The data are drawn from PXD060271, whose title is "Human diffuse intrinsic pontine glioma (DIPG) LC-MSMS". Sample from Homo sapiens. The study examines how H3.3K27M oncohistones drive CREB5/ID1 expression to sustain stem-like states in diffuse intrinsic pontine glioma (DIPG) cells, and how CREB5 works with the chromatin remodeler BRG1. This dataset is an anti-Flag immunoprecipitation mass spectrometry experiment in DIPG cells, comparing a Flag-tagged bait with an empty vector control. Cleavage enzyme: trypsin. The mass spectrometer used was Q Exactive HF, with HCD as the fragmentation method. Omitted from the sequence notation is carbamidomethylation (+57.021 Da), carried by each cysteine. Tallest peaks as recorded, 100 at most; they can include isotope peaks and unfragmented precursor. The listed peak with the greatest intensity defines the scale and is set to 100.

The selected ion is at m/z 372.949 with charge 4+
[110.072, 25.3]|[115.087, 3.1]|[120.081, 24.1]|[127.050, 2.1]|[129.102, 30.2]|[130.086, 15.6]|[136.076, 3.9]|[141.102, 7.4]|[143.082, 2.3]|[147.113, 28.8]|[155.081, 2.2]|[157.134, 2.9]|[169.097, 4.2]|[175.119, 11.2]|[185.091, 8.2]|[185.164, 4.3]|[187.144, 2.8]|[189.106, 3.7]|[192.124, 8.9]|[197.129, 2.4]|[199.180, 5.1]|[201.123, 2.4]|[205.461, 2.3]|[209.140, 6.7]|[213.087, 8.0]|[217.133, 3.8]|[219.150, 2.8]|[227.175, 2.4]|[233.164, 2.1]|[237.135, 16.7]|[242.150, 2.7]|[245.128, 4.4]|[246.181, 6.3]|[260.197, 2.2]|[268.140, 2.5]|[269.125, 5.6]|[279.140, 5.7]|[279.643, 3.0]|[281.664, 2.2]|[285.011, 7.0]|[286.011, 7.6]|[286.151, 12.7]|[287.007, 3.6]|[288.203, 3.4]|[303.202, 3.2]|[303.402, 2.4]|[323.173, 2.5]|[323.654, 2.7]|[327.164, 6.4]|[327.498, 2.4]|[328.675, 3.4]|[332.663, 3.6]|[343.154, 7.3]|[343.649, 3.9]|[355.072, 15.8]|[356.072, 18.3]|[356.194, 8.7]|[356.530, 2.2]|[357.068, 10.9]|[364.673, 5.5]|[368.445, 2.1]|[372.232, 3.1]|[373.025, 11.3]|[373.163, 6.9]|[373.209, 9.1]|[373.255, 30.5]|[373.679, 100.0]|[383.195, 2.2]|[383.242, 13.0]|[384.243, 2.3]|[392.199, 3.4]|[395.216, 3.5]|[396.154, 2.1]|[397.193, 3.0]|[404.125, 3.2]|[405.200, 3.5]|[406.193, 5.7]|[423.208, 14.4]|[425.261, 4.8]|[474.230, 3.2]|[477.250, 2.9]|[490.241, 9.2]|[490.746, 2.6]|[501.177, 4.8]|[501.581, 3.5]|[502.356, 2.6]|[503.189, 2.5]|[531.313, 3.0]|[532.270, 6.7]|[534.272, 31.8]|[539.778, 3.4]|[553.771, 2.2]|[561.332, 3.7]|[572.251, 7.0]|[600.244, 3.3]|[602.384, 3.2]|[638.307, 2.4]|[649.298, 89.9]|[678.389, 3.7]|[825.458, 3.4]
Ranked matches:
#1 ERHPGSFD[Dehydrated]VVHVK - very likely
Formula: C67H101N21O18
Share of listed intensity explained: 28%
Bond coverage: 7 of 12
Observed mass: 1487.767 Da
Order not fixed by the main ion series: E1-R2, P4-S6, D8-V10
Assigned peaks: 147.113 y1, 246.181 y2, 383.242 y3, 192.124 y3++, 678.389 y6, 825.458 y7, 356.194 y10+++, 286.151 b2, 423.208 b3, 332.663 b6++, 406.193 b7++, 553.771 b10++, 129.102 y1-H2O, 130.086 y1-NH3, 268.140 b2-H2O, 269.125 b2-NH3, 405.200 b3-H2O, 323.654 b6-H2O++, 397.193 b7-H2O++, 395.216 a3, 368.445 precursor-H2O++++, 110.072 immonium H, 120.081 immonium F, 356.530 y10+++ iso1, 384.243 y3 iso1